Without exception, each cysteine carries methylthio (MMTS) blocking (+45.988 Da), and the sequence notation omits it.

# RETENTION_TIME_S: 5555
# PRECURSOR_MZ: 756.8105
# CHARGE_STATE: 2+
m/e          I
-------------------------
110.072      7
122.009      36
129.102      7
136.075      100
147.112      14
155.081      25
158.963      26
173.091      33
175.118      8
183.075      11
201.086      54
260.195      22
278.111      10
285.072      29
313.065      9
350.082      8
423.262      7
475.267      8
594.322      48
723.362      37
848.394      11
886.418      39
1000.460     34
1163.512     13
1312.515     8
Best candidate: EACYNYEGNYIK
Estimated probability: 99%
Molecular formula: C66H93N15O22S2
Theoretical neutral mass: 1511.6061 Da
Backbone bonds with an ion: 9 of 11
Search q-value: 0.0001
Precursor neutral mass: 1511.606 Da
Residues whose order the peaks leave open: E1-A2, G8-N9
Fragment assignments:
ion	m/z
y1	147.11
y2	260.20
y3	423.26
y5	594.32
y6	723.36
y7	886.42
y8	1000.46
y10	1312.52
b2	201.09
b3	350.08
y1-H2O	129.10
b2-H2O	183.08
a2	173.09
internal YN	278.11
internal CY-CO	285.07
internal CY	313.07
immonium Y	136.08

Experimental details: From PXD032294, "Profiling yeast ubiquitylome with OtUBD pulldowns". Sample: Saccharomyces cerevisiae. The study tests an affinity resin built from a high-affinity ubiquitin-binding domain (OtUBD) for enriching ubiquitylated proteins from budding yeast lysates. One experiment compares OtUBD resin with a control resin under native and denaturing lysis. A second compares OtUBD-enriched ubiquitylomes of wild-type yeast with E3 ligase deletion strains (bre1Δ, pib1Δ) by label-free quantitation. Recorded for this sample: material: whole cell lysate, affinity pulldown eluate; medium: YPD; time: mid-exponential phase. Enzyme: trypsin. Measurements were performed with Q Exactive as the instrument.